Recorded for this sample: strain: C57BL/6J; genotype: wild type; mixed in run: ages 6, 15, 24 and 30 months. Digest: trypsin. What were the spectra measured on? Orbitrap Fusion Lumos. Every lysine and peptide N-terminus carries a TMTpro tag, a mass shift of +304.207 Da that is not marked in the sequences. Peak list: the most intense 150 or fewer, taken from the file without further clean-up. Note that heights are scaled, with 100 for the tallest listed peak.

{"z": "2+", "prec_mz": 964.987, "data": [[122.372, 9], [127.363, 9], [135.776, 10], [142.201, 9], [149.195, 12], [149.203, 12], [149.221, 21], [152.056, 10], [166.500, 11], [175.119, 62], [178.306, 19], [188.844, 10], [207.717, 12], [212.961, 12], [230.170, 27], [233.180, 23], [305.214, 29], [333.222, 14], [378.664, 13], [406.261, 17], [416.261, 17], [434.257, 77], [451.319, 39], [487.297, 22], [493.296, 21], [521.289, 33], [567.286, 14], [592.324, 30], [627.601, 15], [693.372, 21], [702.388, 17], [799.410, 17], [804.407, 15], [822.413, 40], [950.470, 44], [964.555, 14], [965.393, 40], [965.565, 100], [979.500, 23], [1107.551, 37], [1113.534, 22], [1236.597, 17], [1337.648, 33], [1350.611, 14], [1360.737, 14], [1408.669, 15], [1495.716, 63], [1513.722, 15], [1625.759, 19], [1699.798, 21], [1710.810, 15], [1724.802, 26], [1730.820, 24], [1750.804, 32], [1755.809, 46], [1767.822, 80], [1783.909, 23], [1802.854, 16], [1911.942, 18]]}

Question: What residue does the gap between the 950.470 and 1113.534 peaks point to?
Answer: The residue matching the gap of 163.064 is tyrosine (Y), residue mass 163.063.

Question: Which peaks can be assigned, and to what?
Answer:
mz,ion
175.119,y1
416.261,y3
487.297,y4
702.388,y6
979.500,y8
1107.551,y9
1236.597,y10
1337.648,y11
1408.669,y12
1495.716,y13
434.257,b1
521.289,b2
592.324,b3
693.372,b4
822.413,b5
950.470,b6
1113.534,b7
1513.722,b11
799.410,y7-NH3
804.407,b5-H2O
406.261,a1
493.296,a2
305.214,cleaved tag

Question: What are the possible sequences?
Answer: ESATEQYNTNALQR (0.99)

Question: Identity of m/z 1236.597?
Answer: The peak at m/z 1236.597 belongs to y10, i.e. the last 10 residues (EQYNTNALQR), charge 1+.

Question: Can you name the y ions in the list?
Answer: y1, y3, y4, y6, y8, y9, y10, y11, y12 and y13.